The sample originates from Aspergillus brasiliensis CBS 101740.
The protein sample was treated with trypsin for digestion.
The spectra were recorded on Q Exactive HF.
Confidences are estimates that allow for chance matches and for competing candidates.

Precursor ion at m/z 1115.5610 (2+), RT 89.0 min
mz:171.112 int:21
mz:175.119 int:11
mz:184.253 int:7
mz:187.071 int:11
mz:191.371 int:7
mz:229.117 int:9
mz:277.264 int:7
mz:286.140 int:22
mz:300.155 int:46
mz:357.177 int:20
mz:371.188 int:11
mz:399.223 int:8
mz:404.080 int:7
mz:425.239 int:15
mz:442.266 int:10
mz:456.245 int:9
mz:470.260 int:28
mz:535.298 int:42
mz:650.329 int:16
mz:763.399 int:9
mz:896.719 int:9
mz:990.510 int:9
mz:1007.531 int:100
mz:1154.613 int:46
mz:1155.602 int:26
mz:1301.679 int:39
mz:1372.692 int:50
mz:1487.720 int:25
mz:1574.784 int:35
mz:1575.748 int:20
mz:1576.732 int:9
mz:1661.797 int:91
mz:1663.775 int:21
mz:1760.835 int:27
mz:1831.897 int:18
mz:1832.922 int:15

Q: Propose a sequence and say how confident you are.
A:
  LGEVAVSSDAFFPFIDNVFR [very high]

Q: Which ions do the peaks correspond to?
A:
171.112 → b2
175.119 → y1
187.071 → internal GE
229.117 → internal EV
286.140 → internal GEV
300.155 → b3
357.177 → internal GEVA
399.223 → b4
442.266 → a5
470.260 → b5
535.298 → y4
650.329 → y5
763.399 → y6
990.510 → y8-17
1007.531 → y8
1154.613 → y9
1301.679 → y10
1372.692 → y11
1487.720 → y12
1661.797 → y14
1831.897 → y16

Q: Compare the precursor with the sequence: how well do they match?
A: That is an error of -1.4 ppm, since the calculated m/z is 1115.5626.

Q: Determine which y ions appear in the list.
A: y1, y4, y5, y6, y8, y9, y10, y11, y12, y14 and y16.

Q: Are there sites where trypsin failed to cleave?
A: Missed sites: 0.

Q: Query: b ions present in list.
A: b2, b3, b4 and b5.